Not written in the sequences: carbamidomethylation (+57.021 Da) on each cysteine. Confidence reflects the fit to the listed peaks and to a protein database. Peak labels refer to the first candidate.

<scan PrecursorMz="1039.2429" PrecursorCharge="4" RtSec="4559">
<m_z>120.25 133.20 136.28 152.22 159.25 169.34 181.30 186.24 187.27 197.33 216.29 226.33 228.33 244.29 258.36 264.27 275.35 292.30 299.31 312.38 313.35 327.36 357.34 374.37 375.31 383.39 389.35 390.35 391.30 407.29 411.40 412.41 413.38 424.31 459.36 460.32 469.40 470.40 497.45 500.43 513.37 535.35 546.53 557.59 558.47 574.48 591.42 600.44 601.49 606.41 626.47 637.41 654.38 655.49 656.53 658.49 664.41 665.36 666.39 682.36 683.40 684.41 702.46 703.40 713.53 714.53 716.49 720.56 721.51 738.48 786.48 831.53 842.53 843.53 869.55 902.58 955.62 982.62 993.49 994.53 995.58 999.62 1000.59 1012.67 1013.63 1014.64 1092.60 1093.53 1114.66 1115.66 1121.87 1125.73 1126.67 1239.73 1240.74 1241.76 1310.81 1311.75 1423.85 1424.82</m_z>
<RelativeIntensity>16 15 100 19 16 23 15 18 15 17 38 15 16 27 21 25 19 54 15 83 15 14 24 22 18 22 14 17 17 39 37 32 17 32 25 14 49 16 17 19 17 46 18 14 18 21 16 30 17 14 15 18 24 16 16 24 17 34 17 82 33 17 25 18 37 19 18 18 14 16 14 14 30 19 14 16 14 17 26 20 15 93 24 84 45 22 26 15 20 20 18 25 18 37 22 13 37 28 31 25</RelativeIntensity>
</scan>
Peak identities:
275.35 y2+
412.41 y3+
469.40 y4+
600.44 y5+
713.53 y6+
357.34 y6++
842.53 y7+
955.62 y8+
1012.67 y9+
1125.73 y10+
1239.73 y11+
1310.81 y12+
1423.85 y13+
1121.87 y20++
292.30 b2+
407.29 b3+
535.35 b4+
682.36 b5+
993.49 b8+
1092.60 b9+
665.36 b5-NH3+
133.20 a1+
264.27 a2+
654.38 a5+
120.25 immonium F
136.28 immonium Y
470.40 y4+ M+1
666.39 b5-NH3+ M+1
683.40 b5+ M+1
714.53 y6+ M+1
843.53 y7+ M+1
994.53 b8+ M+1
1013.63 y9+ M+1
1093.53 b9+ M+1
1126.67 y10+ M+1
1240.74 y11+ M+1
1311.75 y12+ M+1
1424.82 y13+ M+1
Ranking:
1. CMDQFPVDVYQGGAGTSVNM[+15.9949]NTNEVLANIGLELMGHQK, probability 90%
Modified residues: oxidation on M20
Share of listed intensity explained: 49%
Bonds covered: 19 of 37
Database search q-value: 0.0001
Source protein: Aspartate ammonia-lyase (aspA, Q8XDS0)
Location: 89-126
Organism: Escherichia coli

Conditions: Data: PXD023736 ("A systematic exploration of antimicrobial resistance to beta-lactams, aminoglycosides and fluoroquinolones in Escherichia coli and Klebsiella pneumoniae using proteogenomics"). Derived from Escherichia coli. Protein cleavage by trypsin. The spectra come from Orbitrap Fusion Lumos, and fragmentation was by HCD. The fragment scans are low resolution (about ±0.5 m/z).